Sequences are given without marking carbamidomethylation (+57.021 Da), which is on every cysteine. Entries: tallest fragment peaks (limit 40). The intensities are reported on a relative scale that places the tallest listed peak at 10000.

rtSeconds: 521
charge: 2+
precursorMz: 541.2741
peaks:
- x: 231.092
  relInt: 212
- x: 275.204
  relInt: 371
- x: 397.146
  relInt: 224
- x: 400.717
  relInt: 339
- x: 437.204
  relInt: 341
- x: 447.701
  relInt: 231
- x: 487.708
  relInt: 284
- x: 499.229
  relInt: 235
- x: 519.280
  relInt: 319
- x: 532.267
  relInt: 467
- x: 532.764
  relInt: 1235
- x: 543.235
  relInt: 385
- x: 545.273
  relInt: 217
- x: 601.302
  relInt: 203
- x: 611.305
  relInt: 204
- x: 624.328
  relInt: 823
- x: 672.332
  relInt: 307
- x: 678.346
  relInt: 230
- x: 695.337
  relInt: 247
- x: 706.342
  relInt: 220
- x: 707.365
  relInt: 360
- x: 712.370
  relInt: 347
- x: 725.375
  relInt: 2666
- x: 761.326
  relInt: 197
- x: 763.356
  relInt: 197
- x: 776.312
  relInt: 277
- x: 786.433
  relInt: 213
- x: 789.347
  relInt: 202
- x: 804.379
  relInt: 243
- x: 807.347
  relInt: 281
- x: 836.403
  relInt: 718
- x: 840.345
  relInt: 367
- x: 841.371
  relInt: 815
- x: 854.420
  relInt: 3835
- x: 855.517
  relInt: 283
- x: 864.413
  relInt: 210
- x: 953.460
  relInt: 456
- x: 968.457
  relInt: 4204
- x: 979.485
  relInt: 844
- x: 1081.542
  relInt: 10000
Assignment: LNETSFDKK
Match probability: 99%
Mods: none
Calculated mass: 1080.5451 Da
Source protein: Translationally-controlled tumor protein homolog (PDIGIT_LOCUS9633, A0A9W4XQ00)
Neutral mass: 1080.534 Da
Peak identities: 1081.542 (precursor) | 968.457 (y8) | 854.420 (y7) | 725.375 (y6) | 532.764 (precursor-NH3^2) | 624.328 (y5) | 836.403 (y7-H2O) | 532.267 (precursor-H2O^2) | 275.204 (y2) | 707.365 (y6-H2O) | 807.347 (b7)

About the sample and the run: Sample: Periconia digitata. Conditions of this sample: strain: Y3 (CNCM I-4278); material: mycelium. The digesting enzyme was trypsin. The mass spectrometer used for acquisition was timsTOF Pro.